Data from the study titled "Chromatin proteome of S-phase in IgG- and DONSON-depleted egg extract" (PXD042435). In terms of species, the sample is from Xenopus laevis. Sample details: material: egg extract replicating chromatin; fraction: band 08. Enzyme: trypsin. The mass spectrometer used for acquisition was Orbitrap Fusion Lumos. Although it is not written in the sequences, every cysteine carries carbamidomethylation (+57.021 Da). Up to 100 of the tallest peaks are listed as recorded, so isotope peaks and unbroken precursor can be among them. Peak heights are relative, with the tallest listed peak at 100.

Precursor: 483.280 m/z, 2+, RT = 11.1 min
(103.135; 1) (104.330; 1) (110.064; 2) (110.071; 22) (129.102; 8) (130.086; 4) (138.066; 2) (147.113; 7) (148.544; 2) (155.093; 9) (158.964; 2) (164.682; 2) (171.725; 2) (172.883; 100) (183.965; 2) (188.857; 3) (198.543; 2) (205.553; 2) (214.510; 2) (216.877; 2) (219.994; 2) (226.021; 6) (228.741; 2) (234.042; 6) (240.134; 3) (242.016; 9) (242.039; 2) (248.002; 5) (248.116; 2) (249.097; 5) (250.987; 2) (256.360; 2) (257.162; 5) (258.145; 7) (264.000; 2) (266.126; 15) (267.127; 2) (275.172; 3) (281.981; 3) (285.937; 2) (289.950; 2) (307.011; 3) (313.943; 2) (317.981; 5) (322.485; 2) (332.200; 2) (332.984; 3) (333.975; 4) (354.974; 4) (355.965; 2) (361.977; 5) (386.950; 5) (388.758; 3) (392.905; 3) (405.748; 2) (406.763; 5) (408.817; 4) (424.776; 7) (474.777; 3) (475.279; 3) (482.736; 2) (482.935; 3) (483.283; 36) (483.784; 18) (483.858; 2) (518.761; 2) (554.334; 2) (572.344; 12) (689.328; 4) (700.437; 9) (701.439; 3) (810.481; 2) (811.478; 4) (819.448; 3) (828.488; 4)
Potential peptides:
* HQKPSIQK, probability 99%
Chemical formula: C42H72N14O12; Matched intensity: 40%; Backbone bonds with an ion: 5 of 7; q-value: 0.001; Measured neutral mass: 964.545 Da; Residues whose order the peaks leave open: P4-I6
Peak annotations: 110.071 (immonium H), 129.102 (y1-18), 130.086 (y1-17), 147.113 (y1), 248.116 (b2-18), 249.097 (b2-17), 257.162 (y2-18), 258.145 (y2-17), 266.126 (b2), 267.127 (b2 13C), 275.172 (y2), 405.748 (y7-18^2), 483.283 (prec^2), 483.784 (prec^2 13C), 554.334 (y5-18), 572.344 (y5), 700.437 (y6), 701.439 (y6 13C), 810.481 (y7-18), 811.478 (y7-17), 819.448 (b7), 828.488 (y7)